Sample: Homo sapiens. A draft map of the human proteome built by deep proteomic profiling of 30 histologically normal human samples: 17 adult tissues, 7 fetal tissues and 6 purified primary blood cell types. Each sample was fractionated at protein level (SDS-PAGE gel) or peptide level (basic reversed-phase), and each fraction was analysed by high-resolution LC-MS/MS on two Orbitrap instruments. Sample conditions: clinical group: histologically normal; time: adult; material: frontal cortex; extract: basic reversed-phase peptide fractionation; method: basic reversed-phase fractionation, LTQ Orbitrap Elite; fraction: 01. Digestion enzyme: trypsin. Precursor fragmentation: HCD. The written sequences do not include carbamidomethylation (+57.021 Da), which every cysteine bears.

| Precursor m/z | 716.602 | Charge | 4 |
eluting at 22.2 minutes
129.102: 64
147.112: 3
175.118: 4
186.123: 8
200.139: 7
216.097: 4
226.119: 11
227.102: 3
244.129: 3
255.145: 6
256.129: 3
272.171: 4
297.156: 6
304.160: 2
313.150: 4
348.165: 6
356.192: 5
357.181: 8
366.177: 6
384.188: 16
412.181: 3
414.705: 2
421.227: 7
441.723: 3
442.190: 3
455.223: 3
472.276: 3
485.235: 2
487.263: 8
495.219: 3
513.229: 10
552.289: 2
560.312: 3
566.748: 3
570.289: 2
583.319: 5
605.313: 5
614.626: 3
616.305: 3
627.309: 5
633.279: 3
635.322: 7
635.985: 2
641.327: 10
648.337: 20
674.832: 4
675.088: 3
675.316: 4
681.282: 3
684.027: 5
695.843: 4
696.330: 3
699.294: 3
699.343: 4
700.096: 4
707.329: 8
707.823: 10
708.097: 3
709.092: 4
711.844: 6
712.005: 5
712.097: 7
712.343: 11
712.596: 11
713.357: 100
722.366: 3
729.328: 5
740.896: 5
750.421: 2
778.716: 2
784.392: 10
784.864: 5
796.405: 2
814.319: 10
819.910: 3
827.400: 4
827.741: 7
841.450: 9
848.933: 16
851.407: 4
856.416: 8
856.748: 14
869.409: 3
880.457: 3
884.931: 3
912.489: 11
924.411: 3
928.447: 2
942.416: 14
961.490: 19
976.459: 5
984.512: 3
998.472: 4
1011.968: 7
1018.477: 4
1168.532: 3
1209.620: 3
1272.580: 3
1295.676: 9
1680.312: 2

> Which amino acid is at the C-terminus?
Residue: arginine (R).

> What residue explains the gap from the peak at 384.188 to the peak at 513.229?
The separation is 129.041, consistent with glutamate (E) at residue mass 129.043.

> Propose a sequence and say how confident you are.
[Gln->pyro-Glu]-QGKSEGEDKPQSEGKPASQAKPESQPR, near certain, 99%

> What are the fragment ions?
175.118 = y1 | 186.123 = int GK | 200.139 = int AK | 216.097 = int QS | 226.119 = int PQ | 227.102 = int PE | 244.129 = int DK | 255.145 = y2-17 | 256.129 = int PAS | 272.171 = y2 | 297.156 = b3 | 313.150 = int PQS | 356.192 = a4 | 357.181 = y6^2+ | 366.177 = b4-18 | 384.188 = b4 | 421.227 = y7^2+ | 442.190 = int PQSE | 455.223 = int PASQA | 485.235 = a5 | 487.263 = y4 | 495.219 = b5-18 | 513.229 = b5 | 583.319 = int PASQAK | 616.305 = y5 | 627.309 = int PQSEGK | 641.327 = y18^3+ | 648.337 = y12^2+ | 681.282 = b7-18 | 684.027 = y19^3+ | 696.330 = y6-17 | 699.294 = b7 | 712.097 = parent-18^4+ | 712.343 = parent-17^4+ | 712.596 = parent-17^4+ iso1 | 713.357 = y6 | 722.366 = y20^3+ | 740.896 = y14^2+ | 784.392 = y22^3+ | 784.864 = b15^2+ | 796.405 = y15-18^2+ | 814.319 = b8 | 827.400 = y23^3+ | 827.741 = y23^3+ iso1 | 841.450 = y7 | 848.933 = y16^2+ | 856.416 = y24^3+ | 856.748 = y24^3+ iso1 | 912.489 = y8 | 924.411 = b9-18 | 942.416 = b9 | 961.490 = y18^2+ | 976.459 = b19^2+ | 1011.968 = b20^2+ | 1295.676 = y12

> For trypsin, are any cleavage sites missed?
1 (after K3).